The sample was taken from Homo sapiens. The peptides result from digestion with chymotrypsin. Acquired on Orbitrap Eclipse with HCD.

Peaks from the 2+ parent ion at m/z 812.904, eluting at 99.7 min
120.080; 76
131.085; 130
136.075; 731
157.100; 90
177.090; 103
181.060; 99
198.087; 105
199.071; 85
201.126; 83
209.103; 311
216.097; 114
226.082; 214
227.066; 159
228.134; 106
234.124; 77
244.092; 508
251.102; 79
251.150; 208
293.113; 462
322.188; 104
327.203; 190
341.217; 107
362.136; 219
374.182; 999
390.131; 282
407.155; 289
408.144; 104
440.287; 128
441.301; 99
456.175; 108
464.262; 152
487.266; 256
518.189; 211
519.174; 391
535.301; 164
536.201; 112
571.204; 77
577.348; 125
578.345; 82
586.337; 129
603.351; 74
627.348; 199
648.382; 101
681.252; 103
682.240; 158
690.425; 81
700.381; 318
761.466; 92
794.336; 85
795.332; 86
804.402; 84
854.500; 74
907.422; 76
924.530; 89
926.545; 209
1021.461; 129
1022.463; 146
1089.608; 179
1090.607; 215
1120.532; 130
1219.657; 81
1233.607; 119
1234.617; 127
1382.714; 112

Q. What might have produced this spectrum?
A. QDYEYLINVIHAF
Match probability: 99%
Other contenders: n/a

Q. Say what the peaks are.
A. 120.080 imm F, 136.075 imm Y, 209.103 int. HA, 216.097 a2, 226.082 b2-H2O, 227.066 b2-NH3, 228.134 int. IN, 244.092 b2, 251.150 int. IH, 293.113 int. YE, 322.188 int. IHA, 327.203 int. INV, 341.217 int. LIN, 374.182 y3, 390.131 b3-NH3, 407.155 b3, 440.287 int. LINV, 456.175 int. YEY, 464.262 int. NVIH, 487.266 y4, 518.189 b4-H2O, 519.174 b4-NH3, 536.201 b4, 571.204 int. DYEY, 586.337 y5, 681.252 b5-H2O, 682.240 b5-NH3, 700.381 y6, 794.336 b6-H2O, 795.332 b6-H2O+i, 907.422 b7-H2O, 926.545 y8, 1021.461 b8-H2O, 1022.463 b8-H2O+i, 1089.608 y9, 1090.607 y9+i, 1120.532 b9-H2O, 1233.607 b10-H2O, 1234.617 b10-H2O+i